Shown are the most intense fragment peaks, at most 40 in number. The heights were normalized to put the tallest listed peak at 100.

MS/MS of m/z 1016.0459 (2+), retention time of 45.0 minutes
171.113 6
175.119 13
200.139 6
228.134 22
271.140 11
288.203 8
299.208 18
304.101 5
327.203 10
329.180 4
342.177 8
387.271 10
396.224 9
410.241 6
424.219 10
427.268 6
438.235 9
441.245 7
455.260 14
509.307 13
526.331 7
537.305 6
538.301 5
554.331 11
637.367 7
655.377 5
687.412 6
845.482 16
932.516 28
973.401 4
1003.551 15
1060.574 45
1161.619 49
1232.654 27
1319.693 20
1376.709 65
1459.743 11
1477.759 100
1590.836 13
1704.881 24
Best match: VAGVNITGSATGASGTSNVVIR
Estimated probability: 99%
Also possible: none found
PTMs: none; Elemental formula: C84H147N27O31; Calculated monoisotopic mass: 2030.0756 Da; Explained intensity: 89%; Bonds covered: 17 of 21; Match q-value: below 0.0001; Precursor neutral mass: 2030.077 Da; Stretches of unproven order: V1-A2, G15-T16, S17-V19
Assignments:
171.113 6 b(2)
175.119 13 y(1)
200.139 6 a(3)
228.134 22 b(3)
271.140 11 int GVN
288.203 8 y(2)
299.208 18 a(4)
304.101 5 ?
327.203 10 b(4)
329.180 4 int NIT
342.177 8 int AGVN
387.271 10 y(3)
396.224 9 ?
410.241 6 ?
424.219 10 b(5)-NH3
427.268 6 ?
438.235 9 ?
441.245 7 b(5)
455.260 14 ?
509.307 13 ?
526.331 7 a(6)
537.305 6 b(6)-NH3
538.301 5 ?
554.331 11 b(6)
637.367 7 b(7)-H2O
655.377 5 b(7)
687.412 6 y(6)
845.482 16 y(8)
932.516 28 y(9)
973.401 4 ?
1003.551 15 y(10)
1060.574 45 y(11)
1161.619 49 y(12)
1232.654 27 y(13)
1319.693 20 y(14)
1376.709 65 y(15)
1459.743 11 y(16)-H2O
1477.759 100 y(16)
1590.836 13 y(17)
1704.881 24 y(18)

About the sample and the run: Organism: Maribacter sp. MAR_2009_72. Experimental condition: strain: MAR_2009_72 (DSM 29384); material: cells; medium: HaHa_100V with 0.3 g/L casamino acids; treatment: galactose; dose: 2 g/L; time: harvest at OD600 0.25. Proteolytic enzyme: trypsin. Instrument: Q Exactive HF; fragmentation: HCD.